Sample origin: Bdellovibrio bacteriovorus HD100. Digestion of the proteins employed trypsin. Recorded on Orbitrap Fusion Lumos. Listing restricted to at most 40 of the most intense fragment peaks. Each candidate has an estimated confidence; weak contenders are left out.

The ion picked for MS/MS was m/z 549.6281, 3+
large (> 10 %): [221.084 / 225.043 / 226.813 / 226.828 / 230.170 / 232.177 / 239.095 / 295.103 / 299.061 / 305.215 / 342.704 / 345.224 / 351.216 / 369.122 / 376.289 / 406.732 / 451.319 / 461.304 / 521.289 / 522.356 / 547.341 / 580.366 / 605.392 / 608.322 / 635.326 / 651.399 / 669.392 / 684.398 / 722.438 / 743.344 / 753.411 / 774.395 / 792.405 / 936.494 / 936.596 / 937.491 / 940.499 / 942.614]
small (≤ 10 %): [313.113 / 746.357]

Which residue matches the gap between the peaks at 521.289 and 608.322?
The separation is 87.033, consistent with serine (S) at residue mass 87.032.

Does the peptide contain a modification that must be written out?
Yes, this peptide has a TMTpro tag on the N-terminus, oxidation on M7 and a TMTpro tag on K9.

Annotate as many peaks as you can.
305.215 (intact tag); 451.319 (y1); 521.289 (b2); 522.356 (y2); 605.392 (y3-64); 608.322 (b3); 669.392 (y3); 774.395 (b5-18); 792.405 (b5)

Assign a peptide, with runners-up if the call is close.
(+304.21)-SESPSWM(+15.99)AK(+304.21) (99%)

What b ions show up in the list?
b2, b3 and b5.

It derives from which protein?
Ribosome maturation factor RimP (rimP, Q6MMS8), residues 2 to 10.